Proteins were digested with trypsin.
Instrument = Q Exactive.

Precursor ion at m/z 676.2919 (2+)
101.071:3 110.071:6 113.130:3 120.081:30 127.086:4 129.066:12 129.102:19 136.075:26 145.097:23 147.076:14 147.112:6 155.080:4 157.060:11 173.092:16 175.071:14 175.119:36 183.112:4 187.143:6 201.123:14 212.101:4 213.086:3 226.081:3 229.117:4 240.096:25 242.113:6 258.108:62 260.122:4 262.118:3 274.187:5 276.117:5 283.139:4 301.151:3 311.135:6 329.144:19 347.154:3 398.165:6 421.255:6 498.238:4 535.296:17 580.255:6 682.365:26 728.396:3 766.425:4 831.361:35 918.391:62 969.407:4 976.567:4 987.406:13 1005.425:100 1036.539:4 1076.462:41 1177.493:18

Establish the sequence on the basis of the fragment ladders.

In neutral form, the 2+ precursor at m/z 676.2919 has a mass of 1350.569 Da.

Reading the y ions from the C-terminus, with water plus a proton (19.018) as the start:
y1 175.119: +156.101 = R
y2 274.187: +99.068 = V
y3 421.255: +147.068 = F
y4 535.296: +114.041 = N
y5 682.365: +147.069 = F
y6 831.361: +148.996 = C(+45.99)
y7 918.391: +87.030 = S
y8 1005.425: +87.034 = S
y9 1076.462: +71.037 = A
End of the y ladder to MH+: 275.11 = a mass that would fit F + Q, or K + M(+15.99)

We read the b series from the N-terminus, starting from a proton (1.007):
b2 175.071: +174.064 = possibly S + S
b3 276.117: +101.046 = T
b4 347.154: +71.037 = A

From these steps alone: [gap 174.064]TASSC[+45.9877]FNFVR.

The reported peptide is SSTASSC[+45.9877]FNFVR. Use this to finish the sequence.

174.064 = SS (calculated 174.064)
Its calculated mass is 1350.570 Da, and the precursor gives 1350.569.

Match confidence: 99%
Explained peaks: [(120.081, "imm(F)"), (145.097, "internal-TA-CO"), (147.076, "a2"), (155.080, "internal-TA-H2O"), (157.060, "b2-H2O"), (173.092, "internal-TA"), (175.071, "b2"), (175.119, "y1"), (242.113, "internal-STA-H2O"), (258.108, "b3-H2O"), (260.122, "internal-STA"), (262.118, "internal-FN"), (274.187, "y2"), (276.117, "b3"), (329.144, "b4-H2O"), (347.154, "b4"), (421.255, "y3"), (535.296, "y4"), (580.255, "y10-H2O++"), (682.365, "y5"), (831.361, "y6"), (918.391, "y7"), (987.406, "y8-H2O"), (1005.425, "y8"), (1076.462, "y9")]